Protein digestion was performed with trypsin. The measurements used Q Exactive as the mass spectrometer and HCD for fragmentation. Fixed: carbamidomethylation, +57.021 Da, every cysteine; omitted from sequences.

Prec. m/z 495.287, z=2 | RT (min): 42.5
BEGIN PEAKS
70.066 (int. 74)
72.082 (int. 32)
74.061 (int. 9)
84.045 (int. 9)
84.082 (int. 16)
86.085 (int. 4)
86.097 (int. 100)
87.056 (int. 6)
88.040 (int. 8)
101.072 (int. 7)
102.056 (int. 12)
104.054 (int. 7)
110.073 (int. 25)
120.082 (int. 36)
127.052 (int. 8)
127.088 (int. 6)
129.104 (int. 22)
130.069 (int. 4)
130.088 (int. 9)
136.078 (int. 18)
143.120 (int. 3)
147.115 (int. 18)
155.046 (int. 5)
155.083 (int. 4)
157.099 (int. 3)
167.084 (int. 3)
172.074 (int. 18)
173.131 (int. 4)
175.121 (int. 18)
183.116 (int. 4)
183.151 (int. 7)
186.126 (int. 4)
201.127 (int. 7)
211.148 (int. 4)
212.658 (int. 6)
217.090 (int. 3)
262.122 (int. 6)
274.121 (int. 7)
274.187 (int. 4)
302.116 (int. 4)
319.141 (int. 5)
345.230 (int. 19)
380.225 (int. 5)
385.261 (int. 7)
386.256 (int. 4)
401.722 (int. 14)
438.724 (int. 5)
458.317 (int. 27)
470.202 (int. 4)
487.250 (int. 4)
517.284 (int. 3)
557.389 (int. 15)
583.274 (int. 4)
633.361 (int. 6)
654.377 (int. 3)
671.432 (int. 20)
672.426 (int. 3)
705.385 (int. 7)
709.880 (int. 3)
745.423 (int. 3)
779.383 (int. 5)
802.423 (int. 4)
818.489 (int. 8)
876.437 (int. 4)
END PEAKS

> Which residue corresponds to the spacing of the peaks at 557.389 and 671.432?
The gap comes to 114.043. The residue that fits is asparagine (N), residue mass 114.043.

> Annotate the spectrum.
72.082 is imm. V | 86.097 is imm. L/I | 87.056 is imm. N | 120.082 is imm. F | 155.046 is b(2)-NH3 | 172.074 is b(2) | 175.121 is y(1) | 262.122 is internal-NF | 274.187 is y(2) | 302.116 is b(3)-NH3 | 319.141 is b(3) | 345.230 is y(3) | 458.317 is y(4) | 557.389 is y(5) | 671.432 is y(6) | 818.489 is y(7)

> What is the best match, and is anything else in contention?
GNFNVLAVR
Certainty: 99%
Lower-ranked matches: nothing close

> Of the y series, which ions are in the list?
y1, y2, y3, y4, y5, y6 and y7.

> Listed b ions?
b2 and b3.